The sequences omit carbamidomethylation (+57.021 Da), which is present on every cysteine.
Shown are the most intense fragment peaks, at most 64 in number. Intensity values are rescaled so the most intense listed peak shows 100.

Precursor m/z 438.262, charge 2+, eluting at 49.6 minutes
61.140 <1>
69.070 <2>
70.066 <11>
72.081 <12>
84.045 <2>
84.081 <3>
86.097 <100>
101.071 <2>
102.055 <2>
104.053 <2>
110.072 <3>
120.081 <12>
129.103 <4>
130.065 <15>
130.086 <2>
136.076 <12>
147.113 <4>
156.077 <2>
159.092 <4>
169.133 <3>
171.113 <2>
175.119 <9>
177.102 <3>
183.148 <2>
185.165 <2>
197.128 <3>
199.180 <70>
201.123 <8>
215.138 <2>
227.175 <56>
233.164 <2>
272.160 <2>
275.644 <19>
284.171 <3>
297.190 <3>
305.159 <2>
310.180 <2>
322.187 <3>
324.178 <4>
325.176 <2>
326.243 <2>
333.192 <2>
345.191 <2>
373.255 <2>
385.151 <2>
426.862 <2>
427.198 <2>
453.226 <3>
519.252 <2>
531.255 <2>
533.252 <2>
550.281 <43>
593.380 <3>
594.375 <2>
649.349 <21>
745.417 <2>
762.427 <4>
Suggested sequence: IIVPMFR
Estimated probability: 99%
Modified residues: none; Chemical formula: C42H70N10O8S; Monoisotopic mass: 874.5099 Da; Bonds covered: 6 of 6; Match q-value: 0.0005; Taxon: Psylliodes chrysocephalus
Assignments: 175.119 -> y1, 322.187 -> y2, 453.226 -> y3, 550.281 -> y4, 275.644 -> y4²⁺, 649.349 -> y5, 325.176 -> y5²⁺, 762.427 -> y6, 227.175 -> b2, 326.243 -> b3, 305.159 -> y2-NH3, 533.252 -> y4-NH3, 199.180 -> a2, 169.133 -> VP-CO internal, 197.128 -> VP internal, 70.066 -> P immonium, 72.081 -> V immonium, 86.097 -> L/I immonium, 104.053 -> M immonium, 120.081 -> F immonium

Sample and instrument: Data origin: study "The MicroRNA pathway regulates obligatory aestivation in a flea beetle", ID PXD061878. The sample analysed here came from Psylliodes chrysocephalus. The sample: material: whole body, adult females (pool of 4). Digestion of the proteins employed trypsin. Data were collected with HCD fragmentation on Q Exactive.